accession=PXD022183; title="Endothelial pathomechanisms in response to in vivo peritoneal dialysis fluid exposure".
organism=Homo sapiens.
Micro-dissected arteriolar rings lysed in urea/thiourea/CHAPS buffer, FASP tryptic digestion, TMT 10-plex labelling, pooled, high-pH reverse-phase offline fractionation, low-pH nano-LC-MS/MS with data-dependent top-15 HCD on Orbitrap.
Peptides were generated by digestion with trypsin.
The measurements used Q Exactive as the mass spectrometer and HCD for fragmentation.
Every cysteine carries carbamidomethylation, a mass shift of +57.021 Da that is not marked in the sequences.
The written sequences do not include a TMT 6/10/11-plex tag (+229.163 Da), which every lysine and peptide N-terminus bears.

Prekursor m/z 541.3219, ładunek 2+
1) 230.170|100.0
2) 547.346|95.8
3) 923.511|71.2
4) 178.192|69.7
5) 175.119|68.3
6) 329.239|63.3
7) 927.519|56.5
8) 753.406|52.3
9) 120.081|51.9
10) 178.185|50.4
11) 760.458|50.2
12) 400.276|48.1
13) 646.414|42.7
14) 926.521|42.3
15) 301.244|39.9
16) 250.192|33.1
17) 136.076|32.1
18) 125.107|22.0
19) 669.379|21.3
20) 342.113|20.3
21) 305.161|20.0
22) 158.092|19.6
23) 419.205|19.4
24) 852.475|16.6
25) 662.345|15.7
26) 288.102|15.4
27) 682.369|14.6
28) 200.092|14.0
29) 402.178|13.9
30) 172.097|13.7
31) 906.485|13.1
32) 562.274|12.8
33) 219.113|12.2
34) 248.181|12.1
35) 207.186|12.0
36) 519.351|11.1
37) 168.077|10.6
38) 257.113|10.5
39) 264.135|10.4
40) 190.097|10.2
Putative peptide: VAFVNFR (prob. 0.99)
Modified residues: only the fixed ones; Formula: C49[13C]4H81N12[15N]O11; Explained intensity: 54%; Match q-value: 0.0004; Protein match: RNA-binding protein 15 (RBM15, Q96T37); Taxon: Homo sapiens
Annotated peaks:
120.081,immonium F
158.092,y1-NH3
175.119,y1
219.113,internal AF
230.170,intact tag
301.244,a1
305.161,y2-NH3
329.239,b1
400.276,b2
419.205,y3-NH3
519.351,a3
547.346,b3
646.414,b4
682.369,y5
753.406,y6
760.458,b5